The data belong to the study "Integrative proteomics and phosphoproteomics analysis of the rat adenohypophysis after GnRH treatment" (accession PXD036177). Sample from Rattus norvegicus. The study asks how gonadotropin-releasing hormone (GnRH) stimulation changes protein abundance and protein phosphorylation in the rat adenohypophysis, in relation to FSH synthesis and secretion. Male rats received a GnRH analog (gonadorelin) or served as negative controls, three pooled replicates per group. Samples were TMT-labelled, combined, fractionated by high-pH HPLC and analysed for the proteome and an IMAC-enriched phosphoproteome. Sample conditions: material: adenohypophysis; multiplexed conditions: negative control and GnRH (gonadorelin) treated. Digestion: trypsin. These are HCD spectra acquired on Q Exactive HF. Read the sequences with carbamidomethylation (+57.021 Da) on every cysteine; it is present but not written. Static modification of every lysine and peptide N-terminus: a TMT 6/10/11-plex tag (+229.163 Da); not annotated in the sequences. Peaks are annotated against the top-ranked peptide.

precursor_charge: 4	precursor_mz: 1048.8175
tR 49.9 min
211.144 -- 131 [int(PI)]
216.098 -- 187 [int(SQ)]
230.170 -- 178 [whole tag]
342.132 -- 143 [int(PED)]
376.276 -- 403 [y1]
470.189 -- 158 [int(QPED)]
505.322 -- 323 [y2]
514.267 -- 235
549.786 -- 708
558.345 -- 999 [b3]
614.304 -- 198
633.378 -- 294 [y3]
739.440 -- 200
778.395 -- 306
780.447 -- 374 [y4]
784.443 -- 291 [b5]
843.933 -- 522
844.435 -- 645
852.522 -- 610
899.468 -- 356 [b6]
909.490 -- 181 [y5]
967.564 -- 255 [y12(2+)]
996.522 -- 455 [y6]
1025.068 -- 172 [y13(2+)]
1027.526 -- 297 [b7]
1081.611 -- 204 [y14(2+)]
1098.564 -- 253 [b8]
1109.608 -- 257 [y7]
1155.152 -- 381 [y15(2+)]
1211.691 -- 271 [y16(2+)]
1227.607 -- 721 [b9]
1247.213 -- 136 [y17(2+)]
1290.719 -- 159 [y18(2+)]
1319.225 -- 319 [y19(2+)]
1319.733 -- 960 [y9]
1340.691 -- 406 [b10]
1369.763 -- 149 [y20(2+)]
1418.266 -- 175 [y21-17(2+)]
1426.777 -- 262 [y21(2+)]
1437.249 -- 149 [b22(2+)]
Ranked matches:
- LSQPEDQAEINTGSALFIDKEQPILSEFQEK (99%)
Mods: only the fixed ones; Chemical formula: C178[13C]12H302N41[15N]3O61; Error: +5.1 ppm; Intensity explained: 74%; Bond coverage: 24 of 30; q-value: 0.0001; Measured neutral mass: 4191.241 Da